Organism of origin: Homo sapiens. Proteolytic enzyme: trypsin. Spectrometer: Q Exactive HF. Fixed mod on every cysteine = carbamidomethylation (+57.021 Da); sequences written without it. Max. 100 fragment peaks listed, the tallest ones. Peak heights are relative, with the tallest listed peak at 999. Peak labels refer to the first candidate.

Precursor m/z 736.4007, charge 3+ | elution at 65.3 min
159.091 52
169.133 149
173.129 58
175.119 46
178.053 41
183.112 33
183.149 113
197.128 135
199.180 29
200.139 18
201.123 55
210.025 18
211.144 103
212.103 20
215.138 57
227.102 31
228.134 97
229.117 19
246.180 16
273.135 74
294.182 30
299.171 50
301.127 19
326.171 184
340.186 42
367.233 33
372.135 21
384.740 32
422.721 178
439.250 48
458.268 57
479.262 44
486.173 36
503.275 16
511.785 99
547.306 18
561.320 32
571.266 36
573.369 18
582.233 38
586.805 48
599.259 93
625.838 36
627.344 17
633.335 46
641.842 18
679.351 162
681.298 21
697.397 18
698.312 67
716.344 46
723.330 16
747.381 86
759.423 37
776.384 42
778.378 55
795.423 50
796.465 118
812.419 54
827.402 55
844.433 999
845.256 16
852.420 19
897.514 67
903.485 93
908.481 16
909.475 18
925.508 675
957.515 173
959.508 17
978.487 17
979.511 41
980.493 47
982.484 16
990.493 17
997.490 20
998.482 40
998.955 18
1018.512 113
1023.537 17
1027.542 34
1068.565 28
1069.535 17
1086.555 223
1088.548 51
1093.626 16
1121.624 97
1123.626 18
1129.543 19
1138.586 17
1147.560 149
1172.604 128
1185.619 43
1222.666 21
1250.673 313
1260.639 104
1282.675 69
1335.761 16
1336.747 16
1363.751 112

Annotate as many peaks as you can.
ion	m/z
y2 +VK	246.18
y5 +CNL	633.34
y6 +N	747.38
y7 +P	844.43
y7(2+)	422.72
y8 +L	957.52
y8(2+)	479.26
y9 +E	1086.56
y10 +V	1185.62
y11 +P	1282.68
y11(2+)	641.84
b2 +LN	228.13
b3 +A	299.17
b6 +LRE	697.40
b7 +V	796.47
b8 +Q[+0.9840]	925.51
b9(2+) +P	511.79
b10 +V	1121.62
b10(2+)	561.32
b11 +E	1250.67
b11(2+)	625.84
b12 +L	1363.75
y7-17	827.40
y9-17	1069.54
b8-17	908.48
b9-17(2+)	503.28
a2	200.14
a8	897.51
a10	1093.63
a11	1222.67
a12	1335.76
internal PV-28	169.13
internal LP-28	183.15
internal PV	197.13
internal EV-28	201.12
internal LP	211.14
internal PN	212.10
internal Q[+0.9840]P	227.10
internal EV	229.12
internal VQ[+0.9840]P	326.17
internal ELP	340.19
internal PNC	372.14
internal PVEL	439.25
internal PNCN	486.17
internal PNCNL	599.26

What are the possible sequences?
LNALREVQ[+0.9840]PVELPNCNLVK (0.99)

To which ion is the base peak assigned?
Peak m/z 844.433 -> y7: the last 7 residues (PNCNLVK), charge 1+.